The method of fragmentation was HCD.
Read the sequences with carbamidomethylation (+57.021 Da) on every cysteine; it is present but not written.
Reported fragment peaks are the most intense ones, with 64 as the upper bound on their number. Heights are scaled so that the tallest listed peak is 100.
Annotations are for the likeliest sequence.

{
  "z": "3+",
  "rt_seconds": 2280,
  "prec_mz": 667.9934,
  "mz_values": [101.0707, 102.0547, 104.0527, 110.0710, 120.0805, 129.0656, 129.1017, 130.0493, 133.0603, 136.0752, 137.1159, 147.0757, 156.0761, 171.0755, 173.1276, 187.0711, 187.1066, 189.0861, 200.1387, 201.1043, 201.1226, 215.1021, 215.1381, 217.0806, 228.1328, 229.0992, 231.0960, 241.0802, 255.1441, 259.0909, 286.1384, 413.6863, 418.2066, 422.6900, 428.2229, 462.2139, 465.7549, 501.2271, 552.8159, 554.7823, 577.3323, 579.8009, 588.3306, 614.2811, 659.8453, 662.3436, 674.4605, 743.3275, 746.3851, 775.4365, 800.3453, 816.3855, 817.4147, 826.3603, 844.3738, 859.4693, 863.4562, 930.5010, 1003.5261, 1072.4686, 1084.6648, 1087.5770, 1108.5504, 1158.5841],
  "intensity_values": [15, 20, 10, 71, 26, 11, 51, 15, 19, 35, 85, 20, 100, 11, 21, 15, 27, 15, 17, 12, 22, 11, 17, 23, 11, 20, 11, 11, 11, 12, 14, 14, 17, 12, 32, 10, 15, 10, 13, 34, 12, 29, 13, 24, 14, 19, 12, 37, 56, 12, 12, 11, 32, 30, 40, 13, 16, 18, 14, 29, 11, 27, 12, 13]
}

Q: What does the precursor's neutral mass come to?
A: Result 2000.958 Da; calc: (m/z − 1.00728) × 3.

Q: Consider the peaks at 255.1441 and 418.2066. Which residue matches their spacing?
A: A difference of 163.0625 is observed; it matches tyrosine (Y), residue mass 163.0633.

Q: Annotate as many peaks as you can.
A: 156.0761: y1, 255.1441: y2, 418.2066: y3, 817.4147: y7, 930.5010: y8, 465.7549: y8²⁺, 1158.5841: y10, 579.8009: y10²⁺, 428.2229: b4, 614.2811: b6, 743.3275: b7, 844.3738: b8, 422.6900: b8²⁺, 1072.4686: b10, 120.0805: b2-NH3²⁺, 826.3603: b8-H2O, 413.6863: b8-H2O²⁺, 462.2139: b9-H2O²⁺, 816.3855: a8, 187.0711: internal-GE, 201.1043: internal-PM-CO, 229.0992: internal-PM, 231.0960: internal-ET, 241.0802: internal-EE-H2O, 259.0909: internal-EE, 286.1384: internal-IGD, 102.0547: imm. E, 104.0527: imm. M, 110.0710: imm. H, 136.0752: imm. Y

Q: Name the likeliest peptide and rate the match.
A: RVGN[Deamidated]GEETPMIGDKVYVH (prob. 0.99)

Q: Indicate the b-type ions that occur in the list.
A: b4, b6, b7, b8 and b10.

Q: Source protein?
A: Peptidyl-prolyl cis-trans isomerase FKBP5 (FKBP5, Q13451), residues 39 to 56.